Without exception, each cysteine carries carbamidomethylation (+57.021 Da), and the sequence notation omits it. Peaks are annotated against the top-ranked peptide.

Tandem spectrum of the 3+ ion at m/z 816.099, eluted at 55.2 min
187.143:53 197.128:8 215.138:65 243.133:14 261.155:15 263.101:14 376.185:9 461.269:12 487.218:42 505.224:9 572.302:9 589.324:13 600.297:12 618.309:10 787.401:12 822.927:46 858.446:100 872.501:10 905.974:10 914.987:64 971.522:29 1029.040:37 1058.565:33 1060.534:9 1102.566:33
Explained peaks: [(261.155, "y3 +GGK"), (461.269, "y5 +TV"), (589.324, "y6 +Q"), (787.401, "y15^2"), (822.927, "y16^2 +A"), (858.446, "y17^2 +A"), (914.987, "y18^2 +L"), (971.522, "y19^2 +L"), (1029.040, "y20^2 +D"), (1102.566, "y21^2 +F"), (243.133, "b2 +EL"), (505.224, "b4 +FD"), (618.309, "b5 +L"), (572.302, "y6-17"), (905.974, "y18-18^2"), (487.218, "b4-18"), (600.297, "b5-18"), (215.138, "a2"), (263.101, "int(FD)"), (376.185, "int(LFD)")]
Sequence: ELFDLLAAEDRIDATAIQTVGGK
Confidence: 0.90
Mods: none; Share of listed intensity explained: 83%; Backbone bonds with an ion: 10 of 22; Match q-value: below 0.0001; Species: Amycolatopsis mediterranei; Order not shown by the fragments: E1-L2, E9-I17, T19-V20, G21-K23

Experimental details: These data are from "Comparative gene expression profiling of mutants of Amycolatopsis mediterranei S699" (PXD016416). Sample organism: Amycolatopsis mediterranei S699. Proteins were cut into peptides with trypsin. Recorded on Q Exactive.